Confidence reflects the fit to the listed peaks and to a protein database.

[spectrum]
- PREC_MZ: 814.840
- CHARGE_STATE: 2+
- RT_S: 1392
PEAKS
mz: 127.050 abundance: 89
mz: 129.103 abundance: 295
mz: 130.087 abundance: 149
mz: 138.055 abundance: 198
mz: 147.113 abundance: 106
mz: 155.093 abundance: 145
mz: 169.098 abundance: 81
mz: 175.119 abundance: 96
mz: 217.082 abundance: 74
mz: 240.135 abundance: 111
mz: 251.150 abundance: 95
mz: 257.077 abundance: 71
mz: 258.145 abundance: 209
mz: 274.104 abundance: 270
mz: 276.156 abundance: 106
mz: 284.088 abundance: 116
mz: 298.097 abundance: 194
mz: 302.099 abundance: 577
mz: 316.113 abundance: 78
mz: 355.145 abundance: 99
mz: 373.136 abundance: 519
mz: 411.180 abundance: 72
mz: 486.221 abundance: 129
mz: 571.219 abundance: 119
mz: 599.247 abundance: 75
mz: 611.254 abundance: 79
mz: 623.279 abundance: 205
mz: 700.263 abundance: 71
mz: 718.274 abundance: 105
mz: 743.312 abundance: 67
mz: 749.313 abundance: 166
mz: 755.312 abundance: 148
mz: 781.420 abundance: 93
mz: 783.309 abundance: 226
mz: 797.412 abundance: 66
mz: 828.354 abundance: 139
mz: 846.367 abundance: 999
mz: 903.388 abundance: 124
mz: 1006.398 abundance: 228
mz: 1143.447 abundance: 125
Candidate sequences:
1. GDEAIHC(cam)PPC(cam)SEEK, probability 0.99
Theoretical neutral mass: 1627.6607 Da; Matched intensity: 78%; Bonds covered: 8 of 13; Source protein: Insulin-like growth factor-binding protein 4 (IGFBP4, P22692); Precursor neutral mass: 1627.665 Da; Peptide ends: one end was not made by the enzyme
Peak labels: 147.113 is y1, 276.156 is y2, 749.313 is y6, 846.367 is y7, 1006.398 is y8, 302.099 is b3, 373.136 is b4, 486.221 is b5, 623.279 is b6, 783.309 is b7, 129.103 is y1-18, 130.087 is y1-17, 258.145 is y2-18, 828.354 is y7-18, 284.088 is b3-18, 274.104 is a3, 755.312 is a7, 217.082 is internal SE, 251.150 is internal IH, 298.097 is internal HC(cam), 316.113 is internal DEA, 355.145 is internal C(cam)PP, 411.180 is internal IHC(cam), 571.219 is internal PPC(cam)SE, 700.263 is internal PPC(cam)SEE

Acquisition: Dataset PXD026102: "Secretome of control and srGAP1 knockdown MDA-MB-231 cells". Species: Homo sapiens. Proteins were subjected to digestion with trypsin. Run on Q Exactive HF.